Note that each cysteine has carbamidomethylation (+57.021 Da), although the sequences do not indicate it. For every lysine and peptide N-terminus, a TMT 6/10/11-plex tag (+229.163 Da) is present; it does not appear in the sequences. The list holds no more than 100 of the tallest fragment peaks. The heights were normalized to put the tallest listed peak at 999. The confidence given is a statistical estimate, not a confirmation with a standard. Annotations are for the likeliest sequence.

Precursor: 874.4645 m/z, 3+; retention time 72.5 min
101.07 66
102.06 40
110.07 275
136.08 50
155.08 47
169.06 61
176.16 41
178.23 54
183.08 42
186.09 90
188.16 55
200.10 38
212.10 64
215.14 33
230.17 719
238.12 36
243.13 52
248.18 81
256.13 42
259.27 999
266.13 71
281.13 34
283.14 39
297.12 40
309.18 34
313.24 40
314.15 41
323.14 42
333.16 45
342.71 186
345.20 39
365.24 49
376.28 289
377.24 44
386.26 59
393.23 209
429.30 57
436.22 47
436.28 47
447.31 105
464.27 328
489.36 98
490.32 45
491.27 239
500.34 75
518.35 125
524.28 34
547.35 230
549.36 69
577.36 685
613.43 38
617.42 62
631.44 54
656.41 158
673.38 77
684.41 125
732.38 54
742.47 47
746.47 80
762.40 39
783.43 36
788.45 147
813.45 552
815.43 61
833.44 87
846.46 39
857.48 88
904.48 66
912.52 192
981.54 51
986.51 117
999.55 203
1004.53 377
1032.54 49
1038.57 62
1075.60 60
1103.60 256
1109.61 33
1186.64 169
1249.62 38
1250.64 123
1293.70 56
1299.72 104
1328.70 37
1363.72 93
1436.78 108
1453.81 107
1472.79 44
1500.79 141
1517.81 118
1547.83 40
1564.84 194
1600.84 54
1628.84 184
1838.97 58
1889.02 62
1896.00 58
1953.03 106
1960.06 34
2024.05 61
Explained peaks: 376.28 y1, 489.36 y2, 617.42 y3, 746.47 y4, 1038.57 y6, 1109.61 y7, 1293.70 y9, 377.24 b1, 490.32 b2, 547.35 b3, 684.41 b4, 342.71 b4++, 813.45 b5, 912.52 b6, 999.55 b7, 1328.70 b10, 981.54 b7-H2O, 491.27 b7-H2O++, 656.41 a4, 238.12 internal PSA-H2O, 256.13 internal PSA, 101.07 imm. Q, 102.06 imm. E, 110.07 imm. H, 136.08 imm. Y, 230.17 tag ion
Leading candidate: FLGHEVSIESPSAYEEQLK [99%]
Molecular formula: C113[13C]8H187N25[15N]2O37 | Theoretical neutral mass: 2620.3790 Da | Precursor error: -2.8 ppm | Intensity explained: 34% | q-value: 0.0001 | Residues the ladder does not order: I8-S10, P11-S12, Y14-E15

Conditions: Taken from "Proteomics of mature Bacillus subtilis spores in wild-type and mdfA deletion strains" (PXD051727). Sample source (organism): Bacillus subtilis PY79. Conditions of this sample: strain: PY79; material: mature spores; extract: high pH reversed-phase peptide fraction; fraction: 4. The digestion used trypsin. Instrument: Orbitrap Fusion.